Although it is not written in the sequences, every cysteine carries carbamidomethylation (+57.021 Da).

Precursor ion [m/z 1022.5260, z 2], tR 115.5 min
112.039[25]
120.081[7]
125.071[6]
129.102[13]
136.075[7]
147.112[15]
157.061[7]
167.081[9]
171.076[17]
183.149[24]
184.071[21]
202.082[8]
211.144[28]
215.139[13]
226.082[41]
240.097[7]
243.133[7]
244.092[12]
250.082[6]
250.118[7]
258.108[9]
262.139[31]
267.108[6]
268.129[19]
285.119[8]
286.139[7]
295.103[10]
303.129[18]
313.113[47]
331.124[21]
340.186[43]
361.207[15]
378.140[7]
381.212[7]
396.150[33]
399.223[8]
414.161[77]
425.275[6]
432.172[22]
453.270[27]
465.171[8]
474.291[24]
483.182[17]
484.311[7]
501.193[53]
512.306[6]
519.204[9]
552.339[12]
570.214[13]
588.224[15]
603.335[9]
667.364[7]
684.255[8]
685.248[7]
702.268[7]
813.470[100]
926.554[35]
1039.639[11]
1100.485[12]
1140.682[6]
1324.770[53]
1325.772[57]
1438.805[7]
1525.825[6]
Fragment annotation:
y1-18: 129.102
y1: 147.112
internal LP-28: 183.149
internal NS-18: 184.071
internal NS: 202.082
internal LP: 211.144
internal TL: 215.139
b2-18: 226.082
internal LE: 243.133
b2: 244.092
y2: 262.139
internal PST-18: 268.129
internal PST: 286.139
a3: 303.129
b3-18: 313.113
b3: 331.124
internal PLE: 340.186
y3: 361.207
internal PSTL: 399.223
b4-18: 414.161
internal TLLP: 425.275
b4: 432.172
internal LPLE: 453.270
y4: 474.291
b5-18: 501.193
internal PSTLL: 512.306
b5: 519.204
internal PLELV: 552.339
b6-18: 588.224
y5: 603.335
internal PLELVD: 667.364
b7-18: 702.268
y7: 813.470
y8: 926.554
y9: 1039.639
b11-18: 1100.485
y10: 1140.682
y12: 1324.770
y12 isotope: 1325.772
y13: 1438.805
Best match: [+42.0106]-SNSTSSNPSTLLPLELVDK
How sure: confident
Lower-ranked matches: none
PTMs: acetylation on the N-terminus | Formula: C87H146N22O34 | Share of listed intensity explained: 80% | Protein match: U6 snRNA-associated Sm-like protein LSm5 (bma-lsm-5.1, A0A158PWP6)

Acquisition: The sample derives from Brugia malayi. Recorded for this sample: material: microfilariae; time: microfilariae; treatment: PNGase F deglycosylation in 18O water; extract: total tryptic peptides (no enrichment). The sample was digested using trypsin. Data were collected with HCD fragmentation on Q Exactive.